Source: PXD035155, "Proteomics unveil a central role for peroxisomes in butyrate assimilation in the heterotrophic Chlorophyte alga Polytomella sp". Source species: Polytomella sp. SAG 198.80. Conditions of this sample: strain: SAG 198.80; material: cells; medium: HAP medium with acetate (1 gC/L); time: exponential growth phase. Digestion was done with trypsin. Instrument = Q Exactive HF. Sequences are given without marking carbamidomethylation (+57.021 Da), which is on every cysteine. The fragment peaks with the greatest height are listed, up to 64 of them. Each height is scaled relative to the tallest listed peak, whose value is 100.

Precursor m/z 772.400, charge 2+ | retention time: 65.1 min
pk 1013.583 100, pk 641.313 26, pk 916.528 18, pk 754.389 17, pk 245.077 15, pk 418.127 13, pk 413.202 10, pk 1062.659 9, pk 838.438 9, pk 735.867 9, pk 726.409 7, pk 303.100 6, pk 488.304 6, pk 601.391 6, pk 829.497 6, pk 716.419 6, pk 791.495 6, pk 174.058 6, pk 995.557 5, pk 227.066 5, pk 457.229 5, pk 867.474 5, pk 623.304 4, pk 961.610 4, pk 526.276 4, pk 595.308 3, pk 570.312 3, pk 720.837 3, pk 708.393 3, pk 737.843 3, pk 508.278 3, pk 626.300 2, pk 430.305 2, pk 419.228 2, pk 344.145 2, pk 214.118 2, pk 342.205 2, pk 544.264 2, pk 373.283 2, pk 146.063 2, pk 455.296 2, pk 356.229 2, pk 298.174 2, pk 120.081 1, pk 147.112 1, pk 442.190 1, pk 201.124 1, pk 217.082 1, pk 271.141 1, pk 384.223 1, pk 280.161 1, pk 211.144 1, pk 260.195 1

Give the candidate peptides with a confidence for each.
(ac)-MEDLPSLDLDLLK
Est. probability: 99%
Could also be: none found

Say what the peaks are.
  147.112 y_1
  260.195 y_2
  373.283 y_3
  488.304 y_4
  601.391 y_5
  716.419 y_6
  829.497 y_7
  916.528 y_8
  1013.583 y_9
  174.058 b_1
  303.100 b_2
  418.127 b_3
  146.063 a_1
  201.124 int. SL
  211.144 int. LP
  217.082 int. ED-CO
  227.066 int. ED-H2O
  245.077 int. ED
  298.174 int. LPS
  344.145 int. DLD
  413.202 int. DLPS
  457.229 int. LDLD
  641.313 int. PSLDLD
Likely also present: GGVLGVTAVTFLGLLK [z=2] - b_3 214.118, b_5 384.223, y_7 791.495, y_9 961.610, y_10 1062.659